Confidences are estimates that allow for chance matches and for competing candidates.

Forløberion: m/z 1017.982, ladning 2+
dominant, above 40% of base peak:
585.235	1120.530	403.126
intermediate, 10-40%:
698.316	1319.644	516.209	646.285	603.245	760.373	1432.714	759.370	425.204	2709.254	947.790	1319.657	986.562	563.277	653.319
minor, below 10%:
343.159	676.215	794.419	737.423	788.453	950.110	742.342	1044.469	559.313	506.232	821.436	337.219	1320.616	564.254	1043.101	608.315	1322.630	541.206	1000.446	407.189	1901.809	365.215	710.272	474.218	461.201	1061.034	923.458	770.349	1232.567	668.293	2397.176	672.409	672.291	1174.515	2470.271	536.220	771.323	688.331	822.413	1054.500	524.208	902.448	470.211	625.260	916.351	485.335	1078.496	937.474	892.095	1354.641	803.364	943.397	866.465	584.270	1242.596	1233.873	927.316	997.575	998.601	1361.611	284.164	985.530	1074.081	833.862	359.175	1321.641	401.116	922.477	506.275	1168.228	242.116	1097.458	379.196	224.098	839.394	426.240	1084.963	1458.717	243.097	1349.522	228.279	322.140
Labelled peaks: 585.24 b5-H2O; 403.13 b3; 698.32 b6-H2O; 1319.64 y12; 516.21 b4; 646.29 internal-PSFENA; 603.25 b5; 760.37 y14++; 1432.71 y13; 461.20 internal-PSFE; 1361.61 b12; 243.10 b2
Suggested sequence: (+26.02)-TDC(+57.02)LSLPSFENAIPMGEK (confidence 40%)
Observed mass: 2033.949 Da

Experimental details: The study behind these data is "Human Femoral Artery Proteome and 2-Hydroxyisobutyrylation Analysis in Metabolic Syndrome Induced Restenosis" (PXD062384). The biological material was derived from Homo sapiens. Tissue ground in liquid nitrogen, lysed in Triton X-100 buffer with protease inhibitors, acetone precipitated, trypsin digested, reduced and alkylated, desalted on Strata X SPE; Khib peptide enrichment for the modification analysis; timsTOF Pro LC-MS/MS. The digestion used trypsin. What were the spectra measured on? timsTOF Pro. Multiply charged fragments may be listed at their singly charged m/z, since the data were charge-deconvoluted.